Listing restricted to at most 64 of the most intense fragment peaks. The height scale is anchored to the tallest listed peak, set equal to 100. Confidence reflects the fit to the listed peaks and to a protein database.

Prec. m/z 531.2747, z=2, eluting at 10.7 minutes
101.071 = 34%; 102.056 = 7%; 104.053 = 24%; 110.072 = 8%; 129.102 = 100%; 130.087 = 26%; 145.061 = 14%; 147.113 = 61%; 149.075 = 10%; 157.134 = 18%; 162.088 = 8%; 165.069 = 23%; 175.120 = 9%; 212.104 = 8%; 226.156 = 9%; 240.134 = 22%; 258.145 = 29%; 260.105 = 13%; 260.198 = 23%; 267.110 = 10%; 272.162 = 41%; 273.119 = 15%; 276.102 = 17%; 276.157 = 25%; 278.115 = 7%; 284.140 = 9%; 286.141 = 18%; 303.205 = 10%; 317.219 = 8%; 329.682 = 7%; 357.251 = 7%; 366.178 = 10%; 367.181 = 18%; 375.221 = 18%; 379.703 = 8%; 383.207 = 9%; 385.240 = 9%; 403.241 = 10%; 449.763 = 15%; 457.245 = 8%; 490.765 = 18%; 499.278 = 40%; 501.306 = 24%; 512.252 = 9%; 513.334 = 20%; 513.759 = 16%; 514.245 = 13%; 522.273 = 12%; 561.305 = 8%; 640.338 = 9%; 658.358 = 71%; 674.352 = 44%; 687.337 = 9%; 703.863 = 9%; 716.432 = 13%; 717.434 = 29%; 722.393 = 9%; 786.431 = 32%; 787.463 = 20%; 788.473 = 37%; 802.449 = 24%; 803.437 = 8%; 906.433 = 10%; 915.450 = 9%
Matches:
  M(ox)QKPWVEK (high, 90%)
Monoisotopic mass: 1060.5376 Da | Intensity explained: 44% | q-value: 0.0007 | Species: Methanococcus maripaludis
Peaks accounted for:
y1: 147.113
y2: 276.157
y3: 375.221
y4: 561.305
y5: 658.358
y5^2+: 329.682
b2: 276.102
b5: 687.337
b7: 915.450
y1-H2O: 129.102
y1-NH3: 130.087
y2-H2O: 258.145
y5-H2O: 640.338
b2-CH4SO: 212.104
precursor-CH4SO^2+: 499.278
precursor-H2O^2+: 522.273
internal-PWV: 383.207
internal-PWVE: 512.252
Imm-Q: 101.071
Imm-E: 102.056
Imm-M: 104.053

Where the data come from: The study's record names Nitratidesulfovibrio vulgaris str. Hildenborough and Methanococcus maripaludis S2. The sample: treatment: monoculture; material: whole cells; medium: CCMA medium, anaerobic, 37 °C; time: stationary phase. Digestion protease: trypsin. Mass spectrometer Orbitrap Exploris 480, fragmentation HCD.